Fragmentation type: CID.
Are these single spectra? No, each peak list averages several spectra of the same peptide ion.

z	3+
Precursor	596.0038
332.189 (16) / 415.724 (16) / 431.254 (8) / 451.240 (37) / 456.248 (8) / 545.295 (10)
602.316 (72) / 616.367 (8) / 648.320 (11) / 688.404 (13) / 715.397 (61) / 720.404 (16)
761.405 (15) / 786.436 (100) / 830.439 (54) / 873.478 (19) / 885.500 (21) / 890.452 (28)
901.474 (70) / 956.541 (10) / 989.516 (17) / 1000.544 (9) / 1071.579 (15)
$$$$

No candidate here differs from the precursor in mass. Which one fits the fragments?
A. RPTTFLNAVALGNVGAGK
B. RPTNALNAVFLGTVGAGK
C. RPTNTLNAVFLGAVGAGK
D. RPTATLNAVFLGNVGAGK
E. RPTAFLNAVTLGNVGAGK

A. Number of matched b and y ions: 15 for A, 2 for B, 2 for C, 6 for D and 6 for E.

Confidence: very strong
Marked peaks:
m/z 332.189: y4
m/z 415.724: b7(2+)
m/z 431.254: y5
m/z 451.240: b8(2+)
m/z 456.248: b4
m/z 545.295: y6
m/z 602.316: y7
m/z 715.397: y8
m/z 786.436: y9
m/z 830.439: b7
m/z 873.478: a8
m/z 885.500: y10
m/z 901.474: b8
m/z 956.541: y11
m/z 1000.544: b9
m/z 1071.579: b10